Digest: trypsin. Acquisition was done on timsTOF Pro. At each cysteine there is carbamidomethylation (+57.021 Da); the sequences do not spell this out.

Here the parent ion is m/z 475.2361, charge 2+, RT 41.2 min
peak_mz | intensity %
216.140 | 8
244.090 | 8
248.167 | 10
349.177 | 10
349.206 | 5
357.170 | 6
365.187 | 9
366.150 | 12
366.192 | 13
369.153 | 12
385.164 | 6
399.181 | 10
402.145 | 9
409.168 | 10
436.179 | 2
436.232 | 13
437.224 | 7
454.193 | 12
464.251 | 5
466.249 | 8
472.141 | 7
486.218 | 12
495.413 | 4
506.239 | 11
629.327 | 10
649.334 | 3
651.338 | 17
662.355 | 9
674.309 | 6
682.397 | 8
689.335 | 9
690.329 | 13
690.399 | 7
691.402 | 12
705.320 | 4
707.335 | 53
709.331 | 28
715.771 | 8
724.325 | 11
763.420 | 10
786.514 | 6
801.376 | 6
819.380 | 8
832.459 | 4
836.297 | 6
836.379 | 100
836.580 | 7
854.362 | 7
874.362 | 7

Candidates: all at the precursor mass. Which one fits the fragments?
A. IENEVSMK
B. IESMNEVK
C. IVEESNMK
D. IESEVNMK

Option A, IENEVSMK. How many b and y ions does each candidate match? 6 for A, 2 for B, 1 for C and 2 for D.

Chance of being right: 98%
Ions assigned: 357.170 b3 | 365.187 y3 | 464.251 y4 | 486.218 b4 | 689.335 y6-H2O | 707.335 y6 | 836.379 y7